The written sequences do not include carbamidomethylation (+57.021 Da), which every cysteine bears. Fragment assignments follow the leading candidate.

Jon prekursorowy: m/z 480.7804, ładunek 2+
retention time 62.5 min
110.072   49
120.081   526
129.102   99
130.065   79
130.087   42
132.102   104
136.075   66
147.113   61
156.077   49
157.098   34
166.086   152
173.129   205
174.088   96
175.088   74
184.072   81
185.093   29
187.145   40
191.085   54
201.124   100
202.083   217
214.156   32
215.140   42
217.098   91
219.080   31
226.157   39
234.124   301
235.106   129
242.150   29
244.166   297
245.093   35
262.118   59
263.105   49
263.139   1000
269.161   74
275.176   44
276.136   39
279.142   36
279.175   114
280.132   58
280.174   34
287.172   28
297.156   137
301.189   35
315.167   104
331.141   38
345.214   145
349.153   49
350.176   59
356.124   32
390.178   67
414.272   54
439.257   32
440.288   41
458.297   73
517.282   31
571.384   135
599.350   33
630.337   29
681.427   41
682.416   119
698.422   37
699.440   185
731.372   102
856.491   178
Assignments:
| m/z | ion |
|---|---|
| 147.113 | y1 |
| 244.166 | y2 |
| 345.214 | y3 |
| 458.297 | y4 |
| 571.384 | y5 |
| 699.440 | y6 |
| 262.118 | b2 |
| 390.178 | b3 |
| 129.102 | y1-H2O |
| 130.087 | y1-NH3 |
| 226.157 | y2-H2O |
| 440.288 | y4-H2O |
| 681.427 | y6-H2O |
| 682.416 | y6-NH3 |
| 245.093 | b2-NH3 |
| 234.124 | a2 |
| 120.081 | immonium F |
Interpretation: NFQIITPK
Match confidence: very strong, 99%
PTMs: none
Molecular formula: C45H73N11O12
Theoretical neutral mass: 959.5440 Da
Explained intensity: 35%
From protein: Carboxylic ester hydrolase (cel.1, Q7SXC0)
Residues: 218-225
Species: Danio rerio
Observed mass: 959.546 Da
Specificity: one end was not made by the enzyme
Residues the ladder does not order: N1-F2

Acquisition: The origin of the sample is Danio rerio. Zebrafish carrying CRISPR knockout alleles of naa80, the actin N-terminal acetyltransferase, were used to test whether Naa80 acetylates actins in vivo. Skeletal muscle, heart and gut from wild-type, heterozygous and homozygous (two allele) adult fish were analysed by shotgun proteomics to read actin N-terminal acetylation status. Conditions of this sample: material: gut; genotype: wild type. Cleaved with trypsin. Acquisition details: instrument Orbitrap Exploris 480, fragmentation HCD.